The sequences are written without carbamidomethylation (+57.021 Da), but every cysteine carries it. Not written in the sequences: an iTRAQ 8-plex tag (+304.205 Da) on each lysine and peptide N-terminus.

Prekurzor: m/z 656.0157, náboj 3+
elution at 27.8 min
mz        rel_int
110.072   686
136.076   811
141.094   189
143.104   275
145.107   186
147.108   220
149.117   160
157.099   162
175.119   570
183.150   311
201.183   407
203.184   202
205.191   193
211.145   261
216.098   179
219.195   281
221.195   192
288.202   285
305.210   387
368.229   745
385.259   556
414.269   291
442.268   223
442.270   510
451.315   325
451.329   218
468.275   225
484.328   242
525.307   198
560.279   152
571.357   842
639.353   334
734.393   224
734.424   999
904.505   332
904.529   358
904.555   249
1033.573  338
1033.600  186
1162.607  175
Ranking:
* HTNFEEGLYSVPIR	near certain
PTMs: only the fixed ones | Theoretical neutral mass: 1965.0263 Da | Mass error: -0.5 ppm | Explained intensity: 65% | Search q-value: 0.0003 | Protein: Cadherin 17 (CDH17, A0ABI7Z8Y2) | Protein positions: 760-773 | Species: Felis catus | Neutral mass: 1965.025 Da | Stretches of unproven order: T2-F4
Annotation:
175.119 y1
288.202 y2
385.259 y3
484.328 y4
571.357 y5
734.424 y6
904.529 y8
1033.573 y9
1162.607 y10
442.270 b1
560.279 b7^2
368.229 y3-NH3
525.307 b2-H2O
639.353 b3-H2O
414.269 a1
183.150 internal PI-CO
211.145 internal PI
216.098 internal TN
110.072 imm(H)
136.076 imm(Y)

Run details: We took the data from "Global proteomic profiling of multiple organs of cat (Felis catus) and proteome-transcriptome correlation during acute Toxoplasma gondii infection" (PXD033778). Origin (species): Felis catus. Recorded for this sample: time: 7 days post-infection. The enzyme used for digestion was trypsin. Instrument | TripleTOF 5600.